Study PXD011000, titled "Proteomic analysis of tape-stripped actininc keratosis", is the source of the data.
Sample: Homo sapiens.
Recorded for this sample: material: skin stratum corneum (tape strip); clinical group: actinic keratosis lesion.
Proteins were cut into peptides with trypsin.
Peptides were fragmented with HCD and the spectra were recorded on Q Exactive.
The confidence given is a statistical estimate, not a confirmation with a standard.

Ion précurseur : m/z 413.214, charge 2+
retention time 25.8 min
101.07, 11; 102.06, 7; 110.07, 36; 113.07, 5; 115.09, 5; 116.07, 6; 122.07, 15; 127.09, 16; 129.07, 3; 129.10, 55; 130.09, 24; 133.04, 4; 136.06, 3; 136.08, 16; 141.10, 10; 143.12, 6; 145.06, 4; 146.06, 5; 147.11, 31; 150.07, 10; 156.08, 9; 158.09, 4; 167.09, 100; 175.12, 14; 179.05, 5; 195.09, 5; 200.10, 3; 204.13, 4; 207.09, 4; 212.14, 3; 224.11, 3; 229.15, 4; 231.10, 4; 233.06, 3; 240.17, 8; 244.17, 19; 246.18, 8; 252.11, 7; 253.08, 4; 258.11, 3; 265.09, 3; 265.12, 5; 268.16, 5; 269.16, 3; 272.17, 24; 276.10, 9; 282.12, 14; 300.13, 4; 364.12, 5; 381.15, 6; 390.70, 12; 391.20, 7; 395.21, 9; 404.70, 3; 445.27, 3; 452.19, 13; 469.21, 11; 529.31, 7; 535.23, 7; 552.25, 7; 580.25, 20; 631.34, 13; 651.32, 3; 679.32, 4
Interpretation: (cam)-HGEAQVK (prob. 50%) / H(cam)GEAQVK (prob. 40%)
Ion assignments (first sequence): {"y1": 147.11, "y2": 246.18, "y4": 445.27, "y6": 631.34, "b1": 195.09, "b2": 252.11, "b3": 381.15, "b4": 452.19, "b5": 580.25, "b6": 679.32, "y1-18": 129.10, "y1-17": 130.09, "y2-17": 229.15, "a1": 167.09, "a2": 224.11, "a5": 552.25, "a6": 651.32, "precursor-17^2": 404.70, "int. AQ": 200.10, "int. GEA": 258.11, "imm. Q": 101.07, "imm. E": 102.06, "imm. H": 110.07}